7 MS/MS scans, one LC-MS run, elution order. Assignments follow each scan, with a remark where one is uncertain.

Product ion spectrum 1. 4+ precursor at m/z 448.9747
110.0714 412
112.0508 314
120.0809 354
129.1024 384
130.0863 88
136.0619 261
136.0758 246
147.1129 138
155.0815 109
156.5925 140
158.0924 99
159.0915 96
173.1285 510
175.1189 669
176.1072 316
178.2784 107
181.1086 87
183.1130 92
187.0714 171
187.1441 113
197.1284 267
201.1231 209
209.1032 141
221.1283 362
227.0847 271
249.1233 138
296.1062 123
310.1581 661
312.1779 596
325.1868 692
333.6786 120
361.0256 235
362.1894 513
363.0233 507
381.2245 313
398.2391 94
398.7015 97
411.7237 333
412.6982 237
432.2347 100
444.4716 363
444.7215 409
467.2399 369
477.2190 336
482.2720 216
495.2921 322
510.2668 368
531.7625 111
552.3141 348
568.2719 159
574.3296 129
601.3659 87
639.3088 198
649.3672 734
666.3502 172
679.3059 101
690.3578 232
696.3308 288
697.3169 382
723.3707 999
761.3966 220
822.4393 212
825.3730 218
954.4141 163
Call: QLREEGEEVGK[Biotin]HR (prob. 0.40)
What each peak is:
y1: 175.12
y2: 312.18
y2(2+): 156.59
y3: 666.35
y3(2+): 333.68
y4: 723.37
y4(2+): 362.19
y5: 822.44
y5(2+): 411.72
y1-NH3: 158.09
y6-H2O(2+): 467.24
y7-H2O(2+): 531.76
b3-NH3: 381.22
b4-NH3: 510.27
b5-NH3: 639.31
b6-NH3: 696.33
b7-NH3: 825.37
b7-H2O(2+): 412.70
b8-NH3: 954.41
b8-H2O(2+): 477.22
precursor-H2O(4+): 444.47
precursor-NH3(4+): 444.72
int. EG: 187.07
immonium H: 110.07

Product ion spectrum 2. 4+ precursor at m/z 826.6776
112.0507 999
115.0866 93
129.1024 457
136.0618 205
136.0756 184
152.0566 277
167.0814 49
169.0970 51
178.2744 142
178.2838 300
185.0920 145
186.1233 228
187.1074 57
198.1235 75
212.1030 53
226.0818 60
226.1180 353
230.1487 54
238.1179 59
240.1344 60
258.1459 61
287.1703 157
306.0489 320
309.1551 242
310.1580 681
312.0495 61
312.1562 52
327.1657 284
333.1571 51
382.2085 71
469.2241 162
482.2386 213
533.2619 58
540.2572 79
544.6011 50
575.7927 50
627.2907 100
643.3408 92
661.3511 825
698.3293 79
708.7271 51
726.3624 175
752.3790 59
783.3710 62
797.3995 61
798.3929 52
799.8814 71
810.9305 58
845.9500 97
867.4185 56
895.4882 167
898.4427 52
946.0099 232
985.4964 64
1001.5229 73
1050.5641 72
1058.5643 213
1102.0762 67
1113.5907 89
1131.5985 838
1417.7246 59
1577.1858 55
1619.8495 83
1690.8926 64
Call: VSANK[Biotin]ATTTSPQTVATTTGKPSASKPGTGTTK picked at isotope +1 (prob. 0.40)
What each peak is:
y7: 661.35
y12: 1131.60
y17: 1619.85
y18: 1690.89
y18(2+): 845.95
y19(2+): 895.49
y20(2+): 946.01
y22(2+): 1058.56
y23(2+): 1102.08
b2: 187.11
b3: 258.15
b5: 726.36
b6: 797.40
b7: 898.44
b29(3+): 985.50
y1-H2O: 129.10
y7-H2O: 643.34
y12-H2O: 1113.59
y21-NH3(2+): 1001.52
b2-H2O: 169.10
b3-H2O: 240.13
b12-NH3(2+): 698.33
b14-NH3(2+): 798.39
a3: 230.15
int. TGK: 287.17
int. PQT-H2O: 309.16
int. PQT: 327.17
int. ANK[Biotin]: 540.26
int. SANK[Biotin]: 627.29

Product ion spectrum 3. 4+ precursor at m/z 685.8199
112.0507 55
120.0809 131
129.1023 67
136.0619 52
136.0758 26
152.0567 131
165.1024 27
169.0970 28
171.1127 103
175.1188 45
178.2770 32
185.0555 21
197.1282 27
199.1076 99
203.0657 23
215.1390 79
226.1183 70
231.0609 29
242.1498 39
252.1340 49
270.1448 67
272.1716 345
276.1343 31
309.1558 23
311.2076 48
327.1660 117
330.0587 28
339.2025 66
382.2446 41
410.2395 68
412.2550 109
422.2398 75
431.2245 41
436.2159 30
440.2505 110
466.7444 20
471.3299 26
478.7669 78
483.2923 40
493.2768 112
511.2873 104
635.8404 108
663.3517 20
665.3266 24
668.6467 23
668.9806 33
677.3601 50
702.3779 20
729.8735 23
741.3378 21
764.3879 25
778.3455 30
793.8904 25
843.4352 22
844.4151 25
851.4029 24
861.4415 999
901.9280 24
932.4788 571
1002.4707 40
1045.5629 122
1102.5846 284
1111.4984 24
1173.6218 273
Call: EIFQSMSNTDEKEEDVPRTEAGAR picked at isotope +1 (prob. 0.90)
Share of listed intensity explained: 11%
Order taken from the database: E1-Q4, S5-M6, S7-N8, E11-K12, E13-D15, V16-T19, E20-A23
What each peak is:
y1: 175.12
y5(2+): 252.13
y9(2+): 478.77
y12(2+): 665.33
y14(2+): 793.89
y15(2+): 851.40
y16(2+): 901.93
y18(2+): 1002.47
y18(3+): 668.65
y20(2+): 1111.50
y20(3+): 741.34
a2: 215.14
immonium F: 120.08
y18(3+) iso1: 668.98

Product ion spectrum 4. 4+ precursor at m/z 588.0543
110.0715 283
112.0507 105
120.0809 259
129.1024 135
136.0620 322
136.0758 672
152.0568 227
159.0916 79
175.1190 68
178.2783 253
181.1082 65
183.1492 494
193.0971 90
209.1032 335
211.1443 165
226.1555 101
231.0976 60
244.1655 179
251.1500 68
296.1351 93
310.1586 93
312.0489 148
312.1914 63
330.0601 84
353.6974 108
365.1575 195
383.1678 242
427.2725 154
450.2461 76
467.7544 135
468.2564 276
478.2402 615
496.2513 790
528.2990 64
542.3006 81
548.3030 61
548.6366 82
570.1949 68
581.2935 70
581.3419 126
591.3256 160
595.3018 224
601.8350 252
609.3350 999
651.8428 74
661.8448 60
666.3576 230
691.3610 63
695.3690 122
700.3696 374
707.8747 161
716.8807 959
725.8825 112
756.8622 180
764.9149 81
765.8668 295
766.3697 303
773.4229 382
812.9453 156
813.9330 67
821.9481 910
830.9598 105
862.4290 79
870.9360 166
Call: HASSILPITEFSDITRRT[Phospho]PK (prob. 0.80); HASSILPITEFSDIT[Phospho]RRTPK (prob. 0.10); HASSILPITEFS[Phospho]DITRRTPK (prob. 0.05)
What each peak is (top candidate):
y2: 244.17
y12(2+): 765.87
y14(2+): 870.94
b2: 209.10
b3: 296.14
b4: 383.17
b5: 496.25
b6: 609.34
b7(2+): 353.70
y1-H2O: 129.10
y2-H2O: 226.16
y7-H3PO4(2+): 427.27
y9-H3PO4(2+): 528.30
y10-H3PO4(2+): 601.84
y11-H3PO4(2+): 666.36
y12-H3PO4(2+): 716.88
y12-H2O(2+): 756.86
y13-H3PO4(2+): 773.42
y14-H3PO4(2+): 821.95
y14-NH3(2+): 862.43
b4-H2O: 365.16
b5-H2O: 478.24
b6-H2O: 591.33
a2: 181.11
a5: 468.26
a6: 581.34
int. LP-CO: 183.15
int. LP: 211.14
int. TE: 231.10
int. PIT: 312.19
immonium H: 110.07
immonium F: 120.08
y12(2+) iso1: 766.37

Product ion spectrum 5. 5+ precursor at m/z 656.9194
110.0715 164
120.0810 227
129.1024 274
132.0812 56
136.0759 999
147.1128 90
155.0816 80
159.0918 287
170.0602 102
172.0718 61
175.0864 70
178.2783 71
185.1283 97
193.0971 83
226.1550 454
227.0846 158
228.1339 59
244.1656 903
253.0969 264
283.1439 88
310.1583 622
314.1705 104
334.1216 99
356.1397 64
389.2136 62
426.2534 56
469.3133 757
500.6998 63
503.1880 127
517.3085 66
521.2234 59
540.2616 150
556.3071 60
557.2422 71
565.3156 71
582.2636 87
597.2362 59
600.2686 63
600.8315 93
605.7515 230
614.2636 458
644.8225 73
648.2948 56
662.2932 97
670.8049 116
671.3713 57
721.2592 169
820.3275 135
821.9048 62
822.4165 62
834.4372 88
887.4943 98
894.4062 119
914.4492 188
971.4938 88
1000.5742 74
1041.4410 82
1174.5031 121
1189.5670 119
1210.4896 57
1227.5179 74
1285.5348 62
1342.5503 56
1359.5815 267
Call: WM[Oxidation]EANQHSLNILGQK[Biotin]VSMHYSDPKPK (prob. 0.90)
Share of listed intensity explained: 61%
Order taken from the database: W1-M2, E3-S8, G13-Q14, S17-M18, S21-D22, P23-K24
What each peak is:
y1: 147.11
y2: 244.17
y4: 469.31
y6: 671.37
y7: 834.44
y8: 971.49
y10: 1189.57
y11(2+): 644.82
y12(2+): 821.90
y14(2+): 914.45
b2: 334.12
b8(2+): 500.70
b9(2+): 557.24
b10: 1227.52
b10(2+): 614.26
b11(2+): 670.80
y1-H2O: 129.10
y2-H2O: 226.16
b10-NH3: 1210.49
b10-NH3(2+): 605.75
b11-NH3(2+): 662.29
int. LN: 228.13
int. SMH: 356.14
int. HYSD: 503.19
int. GQK[Biotin]: 540.26
immonium H: 110.07
immonium Y: 136.08
immonium W: 159.09

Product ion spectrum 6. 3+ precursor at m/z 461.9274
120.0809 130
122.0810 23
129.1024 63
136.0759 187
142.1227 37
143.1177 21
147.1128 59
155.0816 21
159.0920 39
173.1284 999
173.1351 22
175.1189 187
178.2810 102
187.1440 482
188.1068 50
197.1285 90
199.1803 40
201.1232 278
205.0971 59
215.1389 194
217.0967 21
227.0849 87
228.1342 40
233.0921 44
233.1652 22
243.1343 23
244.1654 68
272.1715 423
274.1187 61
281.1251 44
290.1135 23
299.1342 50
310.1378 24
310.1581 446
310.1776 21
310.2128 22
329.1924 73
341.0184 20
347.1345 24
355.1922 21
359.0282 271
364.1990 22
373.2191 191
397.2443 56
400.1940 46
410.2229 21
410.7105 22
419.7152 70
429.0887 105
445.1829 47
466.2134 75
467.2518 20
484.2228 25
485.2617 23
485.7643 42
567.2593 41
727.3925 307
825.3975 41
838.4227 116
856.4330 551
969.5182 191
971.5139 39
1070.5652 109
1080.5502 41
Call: SLLTIEK[Biotin]TPR (prob. 0.90)
Share of listed intensity explained: 62%
Order taken from the database: S1-L2
What each peak is:
y1: 175.12
y2: 272.17
y3: 373.22
y4: 727.39
y4(2+): 364.20
y5: 856.43
y6: 969.52
y6(2+): 485.26
y7: 1070.57
b2: 201.12
y4-H2O(2+): 355.19
y5-H2O: 838.42
y5-H2O(2+): 419.72
b4-H2O: 397.24
a2: 173.13
int. LT-CO: 187.14
int. LT-H2O: 197.13
int. LT: 215.14
int. IE: 243.13
int. EK[Biotin]-H2O: 466.21
int. EK[Biotin]: 484.22

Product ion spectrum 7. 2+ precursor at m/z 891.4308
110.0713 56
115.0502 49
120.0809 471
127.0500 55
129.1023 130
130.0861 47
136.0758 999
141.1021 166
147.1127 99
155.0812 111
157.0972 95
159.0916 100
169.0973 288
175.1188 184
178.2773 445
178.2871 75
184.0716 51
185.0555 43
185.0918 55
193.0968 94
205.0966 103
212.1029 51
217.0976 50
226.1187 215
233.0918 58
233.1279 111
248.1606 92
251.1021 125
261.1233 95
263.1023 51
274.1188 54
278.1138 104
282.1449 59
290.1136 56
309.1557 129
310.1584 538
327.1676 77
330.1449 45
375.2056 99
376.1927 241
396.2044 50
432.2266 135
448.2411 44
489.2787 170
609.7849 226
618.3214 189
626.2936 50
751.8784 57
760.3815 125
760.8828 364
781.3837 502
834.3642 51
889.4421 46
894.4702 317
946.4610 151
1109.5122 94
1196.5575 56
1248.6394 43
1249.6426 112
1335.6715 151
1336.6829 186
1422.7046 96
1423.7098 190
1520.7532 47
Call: FDPSSK[Biotin]IYEISNR (prob. 0.90)
Share of listed intensity explained: 40%
Order taken from the database: F1-D2, S11-N12
What each peak is:
y1: 175.12
y3: 376.19
y4: 489.28
y5: 618.32
y6: 781.38
y7: 894.47
y8: 1248.64
y9: 1335.67
y10: 1422.70
y11(2+): 760.38
b2: 263.10
int. PSSK[Biotin]: 626.29
immonium F: 120.08
immonium Y: 136.08
y9 iso1: 1336.68

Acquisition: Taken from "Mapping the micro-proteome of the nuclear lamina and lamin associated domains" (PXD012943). The sample comes from Mus musculus. Proximity labelling (BioID with BioSITe peptide enrichment) in mouse fibroblasts maps proteins at the nuclear lamina and lamin-associated domains (LADs). Cells expressing BirA-m6A-tracer with DD-Dam-LMNB1 were grown with or without shield-1 ligand, and compared with LAP2β-BioID and BirA-m6A-tracer-only controls. The digestion used trypsin. The measurements used LTQ Orbitrap as the mass spectrometer and HCD for fragmentation.